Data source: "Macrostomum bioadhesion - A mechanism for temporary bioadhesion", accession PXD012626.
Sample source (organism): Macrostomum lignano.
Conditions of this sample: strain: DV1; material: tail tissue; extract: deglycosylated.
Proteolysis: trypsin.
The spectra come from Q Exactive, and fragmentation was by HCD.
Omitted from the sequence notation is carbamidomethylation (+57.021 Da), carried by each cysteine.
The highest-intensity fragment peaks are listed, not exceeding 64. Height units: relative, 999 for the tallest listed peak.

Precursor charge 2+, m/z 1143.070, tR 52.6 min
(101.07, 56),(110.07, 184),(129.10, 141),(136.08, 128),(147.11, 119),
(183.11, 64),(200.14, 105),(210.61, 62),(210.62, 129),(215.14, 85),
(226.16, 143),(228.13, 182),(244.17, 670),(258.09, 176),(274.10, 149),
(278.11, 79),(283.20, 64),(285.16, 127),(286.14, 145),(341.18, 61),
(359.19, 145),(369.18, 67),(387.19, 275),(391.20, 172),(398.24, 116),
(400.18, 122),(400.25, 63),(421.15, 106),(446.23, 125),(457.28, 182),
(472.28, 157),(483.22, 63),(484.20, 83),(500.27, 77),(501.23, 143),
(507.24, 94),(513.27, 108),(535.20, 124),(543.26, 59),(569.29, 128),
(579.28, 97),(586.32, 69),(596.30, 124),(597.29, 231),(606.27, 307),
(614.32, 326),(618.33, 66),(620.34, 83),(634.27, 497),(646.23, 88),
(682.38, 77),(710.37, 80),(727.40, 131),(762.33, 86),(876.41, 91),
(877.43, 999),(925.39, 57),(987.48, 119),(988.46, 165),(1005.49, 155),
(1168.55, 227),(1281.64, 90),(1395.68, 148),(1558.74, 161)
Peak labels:
m/z 147.11: y(1)
m/z 244.17: y(2)
m/z 400.25: y(4)
m/z 457.28: y(5)
m/z 620.34: y(6)
m/z 877.43: y(8)
m/z 1005.49: y(9)
m/z 1168.55: y(10)
m/z 1281.64: y(11)
m/z 1395.68: y(12)
m/z 1558.74: y(13)
m/z 215.14: b(2)
m/z 387.19: b(4)
m/z 500.27: b(5)
m/z 614.32: b(6)
m/z 727.40: b(7)
m/z 129.10: y(1)-H2O
m/z 226.16: y(2)-H2O
m/z 988.46: y(9)-NH3
m/z 369.18: b(4)-H2O
m/z 596.30: b(6)-H2O
m/z 597.29: b(6)-NH3
m/z 710.37: b(7)-NH3
m/z 987.48: b(9)-NH3
m/z 359.19: a(4)
m/z 472.28: a(5)
m/z 586.32: a(6)
m/z 200.14: internal-LN-CO
m/z 228.13: internal-LN
m/z 258.09: internal-PC
m/z 274.10: internal-TDG
m/z 278.11: internal-YN
m/z 285.16: internal-GLN
m/z 286.14: internal-DGL
m/z 391.20: internal-NIY
m/z 398.24: internal-GLNI
m/z 400.18: internal-DGLN
m/z 421.15: internal-PCY
m/z 535.20: internal-PCYGG
m/z 634.27: internal-PCYGGV
m/z 101.07: Q immonium
m/z 136.08: Y immonium
Sequence: ITDGLNIYNLYQPCYGGVPK
Reliability: 99%
Theoretical neutral mass: 2284.1198 Da; Observed mass: 2284.125 Da; Order not shown by the fragments: I1-T2, D3-G4, P13-C14, G17-V18